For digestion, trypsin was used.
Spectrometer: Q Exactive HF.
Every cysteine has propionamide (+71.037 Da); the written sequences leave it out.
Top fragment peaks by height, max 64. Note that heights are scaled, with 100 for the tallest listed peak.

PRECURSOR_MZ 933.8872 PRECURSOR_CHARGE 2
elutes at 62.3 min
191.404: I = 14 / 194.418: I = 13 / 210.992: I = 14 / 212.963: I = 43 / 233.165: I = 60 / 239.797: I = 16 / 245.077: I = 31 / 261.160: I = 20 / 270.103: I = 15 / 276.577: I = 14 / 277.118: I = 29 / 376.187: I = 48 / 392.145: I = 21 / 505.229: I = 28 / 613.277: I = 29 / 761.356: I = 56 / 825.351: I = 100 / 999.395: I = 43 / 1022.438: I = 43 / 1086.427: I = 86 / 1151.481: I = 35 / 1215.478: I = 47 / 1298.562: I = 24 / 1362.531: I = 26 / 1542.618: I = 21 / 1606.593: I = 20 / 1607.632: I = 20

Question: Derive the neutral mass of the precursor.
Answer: 1865.760 Da, from (m/z − 1.00728) × 2.

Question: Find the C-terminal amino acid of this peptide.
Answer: Arginine (R).

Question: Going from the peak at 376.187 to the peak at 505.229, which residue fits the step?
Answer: Between the peaks lies a gap of 129.042, matching glutamate (E), for which the residue mass is 129.043.

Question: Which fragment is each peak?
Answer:
| m/z | ion |
|---|---|
| 613.277 | y(4) |
| 825.351 | y(6) |
| 999.395 | y(7) |
| 1086.427 | y(8) |
| 1215.478 | y(9) |
| 1362.531 | y(10) |
| 1606.593 | y(12) |
| 261.160 | b(2) |
| 376.187 | b(3) |
| 505.229 | b(4) |
| 761.356 | y(6)-CH4SO |
| 1022.438 | y(8)-CH4SO |
| 1151.481 | y(9)-CH4SO |
| 1542.618 | y(12)-CH4SO |
| 233.165 | a(2) |
| 245.077 | DE internal |
| 277.118 | EF internal |
| 392.145 | DEF internal |

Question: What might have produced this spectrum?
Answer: FLDEFESCPDM(ox)YQR (99%)

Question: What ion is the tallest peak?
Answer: m/z 825.351 is assigned as y(6), that is, the last 6 residues (PDMYQR), charge 1+.

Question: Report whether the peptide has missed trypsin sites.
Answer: None.

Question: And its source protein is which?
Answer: Gamma-glutamylaminecyclotransferase (GGACT, Q0VFX9), residues 102 to 115.

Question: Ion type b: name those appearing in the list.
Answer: b2, b3 and b4.